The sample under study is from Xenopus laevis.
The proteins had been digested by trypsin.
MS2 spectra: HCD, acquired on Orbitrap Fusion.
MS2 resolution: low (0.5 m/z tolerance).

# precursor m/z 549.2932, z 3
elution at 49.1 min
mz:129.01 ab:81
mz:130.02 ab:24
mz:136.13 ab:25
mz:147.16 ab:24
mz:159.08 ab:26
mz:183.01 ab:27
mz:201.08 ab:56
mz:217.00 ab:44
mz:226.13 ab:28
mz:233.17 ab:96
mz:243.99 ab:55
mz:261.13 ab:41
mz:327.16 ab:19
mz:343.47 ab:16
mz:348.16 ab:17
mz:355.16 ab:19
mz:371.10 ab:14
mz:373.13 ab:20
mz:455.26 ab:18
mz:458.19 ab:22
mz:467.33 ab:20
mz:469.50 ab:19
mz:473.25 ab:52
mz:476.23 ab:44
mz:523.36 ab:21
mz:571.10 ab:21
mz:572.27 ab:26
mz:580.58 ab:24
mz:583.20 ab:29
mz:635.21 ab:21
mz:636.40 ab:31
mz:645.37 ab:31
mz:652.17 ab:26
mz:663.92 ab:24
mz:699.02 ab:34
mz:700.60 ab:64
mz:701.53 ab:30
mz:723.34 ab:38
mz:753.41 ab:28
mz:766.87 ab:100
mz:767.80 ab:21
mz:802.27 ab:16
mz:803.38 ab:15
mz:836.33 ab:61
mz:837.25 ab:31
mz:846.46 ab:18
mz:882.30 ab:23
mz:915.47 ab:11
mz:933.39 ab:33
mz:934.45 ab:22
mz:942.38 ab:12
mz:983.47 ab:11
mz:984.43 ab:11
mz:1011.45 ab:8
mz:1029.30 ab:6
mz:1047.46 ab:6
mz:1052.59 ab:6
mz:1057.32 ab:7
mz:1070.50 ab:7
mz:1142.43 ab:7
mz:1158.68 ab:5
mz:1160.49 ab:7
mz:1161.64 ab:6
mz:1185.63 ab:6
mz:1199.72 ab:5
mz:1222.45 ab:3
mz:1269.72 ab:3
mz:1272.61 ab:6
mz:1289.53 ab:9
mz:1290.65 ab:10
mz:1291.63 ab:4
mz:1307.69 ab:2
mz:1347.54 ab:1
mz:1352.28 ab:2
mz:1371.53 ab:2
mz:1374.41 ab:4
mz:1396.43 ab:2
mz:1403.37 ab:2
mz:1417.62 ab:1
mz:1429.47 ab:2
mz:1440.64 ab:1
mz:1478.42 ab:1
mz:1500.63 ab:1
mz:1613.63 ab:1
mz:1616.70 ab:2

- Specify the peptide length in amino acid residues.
  It has 14 residues.

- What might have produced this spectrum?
  IDQENISEKLKSEL
Match probability: 99%

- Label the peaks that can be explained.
  - y2, 261.13
- y3, 348.16
- y4, 476.23
- y7, 846.46
- y8, 933.39
- y8++, 467.33
- y10, 1160.49
- y10++, 580.58
- y11, 1289.53
- y11++, 645.37
- y12, 1417.62
- y12+++, 473.25
- y13++, 766.87
- b9, 1057.32
- y8-H2O, 915.47
- y11-NH3, 1272.61
- y11-H2O++, 636.40
- b5-NH3, 583.20
- a2, 201.08
- y8 13C, 934.45
- y10 13C, 1161.64